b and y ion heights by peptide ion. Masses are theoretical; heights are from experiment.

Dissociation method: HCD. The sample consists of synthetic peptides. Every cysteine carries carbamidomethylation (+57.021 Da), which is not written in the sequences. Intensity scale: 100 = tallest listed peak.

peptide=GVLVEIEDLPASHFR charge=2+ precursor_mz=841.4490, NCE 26
157.097 | 6 b2
175.119 | 3 y1
270.181 | 59 b3
322.187 | 7 y2
369.250 | 21 b4
459.246 | 6 y3
498.292 | 29 b5
536.265 | 1 y9^2+
546.278 | 7 y4
592.807 | 7 y10^2+
611.376 | 14 b6
617.315 | 4 y5
657.328 | 12 y11^2+
706.862 | 24 y12^2+
714.368 | 100 y6
740.419 | 6 b7
754.393 | 2 b14^2+
763.404 | 19 y13^2+
827.452 | 36 y7
855.446 | 14 b8
942.479 | 35 y8
968.530 | 9 b9
1071.522 | 66 y9
1184.606 | 46 y10
1313.648 | 58 y11
1360.711 | 1 b13
1412.717 | 13 y12
1507.779 | 2 b14
1525.801 | 2 y13

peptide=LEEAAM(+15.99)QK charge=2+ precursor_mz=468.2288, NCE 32
147.113 | 8 y1
243.134 | 64 b2
275.171 | 12 y2
282.644 | 3 y5^2+
372.177 | 7 b3
422.207 | 18 y3
493.244 | 27 y4
564.281 | 42 y5
693.324 | 100 y6
822.366 | 37 y7

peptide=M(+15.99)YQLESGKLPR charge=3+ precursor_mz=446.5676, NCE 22
175.119 | 1 y1
257.179 | 2 y4^2+
272.172 | 13 y2
285.690 | 4 y5^2+
311.106 | 15 b2
329.206 | 44 y6^2+
385.256 | 10 y3
393.727 | 30 y7^2+
439.165 | 10 b3
450.269 | 75 y8^2+
513.351 | 2 y4
514.298 | 100 y9^2+
552.249 | 4 b4
570.372 | 4 y5
595.830 | 60 y10^2+
657.404 | 6 y6
681.291 | 2 b5
786.447 | 4 y7
899.531 | 3 y8

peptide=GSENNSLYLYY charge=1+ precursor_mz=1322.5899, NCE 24
345.145 | 5 y2
388.146 | 1 b4
458.229 | 1 y3
502.189 | 5 b5
589.221 | 7 b6
621.292 | 6 y4
702.305 | 27 b7
734.376 | 4 y5
821.408 | 3 y6
865.369 | 54 b8
935.451 | 3 y7
978.453 | 100 b9
1049.494 | 3 y8
1141.516 | 91 b10
1178.536 | 2 y9

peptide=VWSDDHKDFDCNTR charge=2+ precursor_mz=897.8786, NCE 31
175.119 | 11 y1
276.167 | 4 y2
286.155 | 31 b2
373.187 | 6 b3
390.210 | 5 y3
488.214 | 3 b4
528.232 | 8 y8^2+
550.240 | 67 y4
596.762 | 85 y9^2+
603.241 | 11 b5
654.275 | 29 y10^2+
665.267 | 17 y5
703.278 | 4 b11^2+
711.789 | 16 y11^2+
740.300 | 25 b6
755.305 | 87 y12^2+
760.299 | 2 b12^2+
812.336 | 55 y6
848.344 | 68 y13^2+
868.395 | 31 b7
927.362 | 100 y7
983.422 | 14 b8
1055.458 | 59 y8
1130.490 | 5 b9
1192.516 | 44 y9
1245.517 | 19 b10
1307.543 | 13 y10
1405.548 | 3 b11
1422.570 | 8 y11
1509.602 | 29 y12
1519.591 | 2 b12
1620.638 | 1 b13

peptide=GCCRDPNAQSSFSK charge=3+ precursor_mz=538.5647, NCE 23
147.113 | 2 y1
218.059 | 19 b2
234.145 | 5 y2
267.599 | 1 b4^2+
325.113 | 9 b5^2+
342.172 | 6 y6^2+
373.639 | 5 b6^2+
377.690 | 8 y7^2+
378.090 | 1 b3
381.213 | 2 y3
430.661 | 28 b7^2+
466.179 | 48 b8^2+
468.245 | 11 y4
483.238 | 52 y9^2+
530.208 | 16 b9^2+
534.191 | 2 b4
540.751 | 1 y10^2+
555.277 | 64 y5
573.724 | 4 b10^2+
618.802 | 11 y11^2+
649.218 | 46 b5
683.336 | 46 y6
698.817 | 100 y12^2+
746.271 | 2 b6
754.373 | 35 y7
860.314 | 11 b7
868.416 | 5 y8
931.351 | 9 b8
965.469 | 4 y9

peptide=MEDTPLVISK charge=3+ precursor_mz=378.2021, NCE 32
147.113 | 30 y1
174.118 | 1 y3^2+
223.652 | 2 y4^2+
234.145 | 100 y2
261.090 | 27 b2
328.721 | 3 y6^2+
347.229 | 48 y3
376.117 | 8 b3
446.297 | 31 y4
559.381 | 11 y5
574.218 | 2 b5
656.434 | 2 y6
687.302 | 3 b6

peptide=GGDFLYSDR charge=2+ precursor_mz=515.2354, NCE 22
115.050 | 2 b2
175.119 | 2 y1
230.077 | 15 b3
290.146 | 3 y2
327.166 | 1 y5^2+
377.146 | 8 b4
377.178 | 20 y3
400.701 | 6 y6^2+
458.214 | 3 y7^2+
486.725 | 1 y8^2+
490.230 | 30 b5
540.241 | 100 y4
653.325 | 50 y5
740.325 | 1 b7
800.394 | 11 y6
855.352 | 1 b8
915.421 | 2 y7

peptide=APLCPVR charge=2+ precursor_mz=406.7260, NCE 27
169.097 | 19 b2
175.119 | 5 y1
266.139 | 2 y4^2+
274.187 | 1 y2
282.181 | 4 b3
322.681 | 3 y5^2+
371.207 | 100 y6^2+
442.212 | 4 b4
531.271 | 65 y4
638.333 | 1 b6
644.355 | 67 y5
741.408 | 12 y6

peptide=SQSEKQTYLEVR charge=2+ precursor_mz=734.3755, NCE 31
175.119 | 38 y1
216.098 | 68 b2
274.187 | 27 y2
303.130 | 17 b3
403.230 | 18 y3
432.173 | 10 b4
516.314 | 23 y4
518.793 | 21 y8^2+
560.267 | 6 b5
583.314 | 7 y9^2+
626.830 | 44 y10^2+
679.377 | 32 y5
688.326 | 16 b6
690.859 | 8 y11^2+
780.425 | 78 y6
789.374 | 6 b7
908.484 | 100 y7
952.437 | 5 b8
1036.579 | 48 y8
1065.521 | 5 b9
1165.621 | 22 y9
1194.564 | 5 b10
1252.653 | 61 y10
1293.632 | 4 b11

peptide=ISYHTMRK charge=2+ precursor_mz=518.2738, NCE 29
147.113 | 7 y1
201.123 | 17 b2
303.214 | 3 y2
336.684 | 62 y5^2+
418.216 | 58 y6^2+
434.254 | 11 y3
445.221 | 17 b7^2+
461.732 | 100 y7^2+
501.246 | 8 b4
535.302 | 58 y4
672.361 | 49 y5
835.424 | 35 y6
922.456 | 34 y7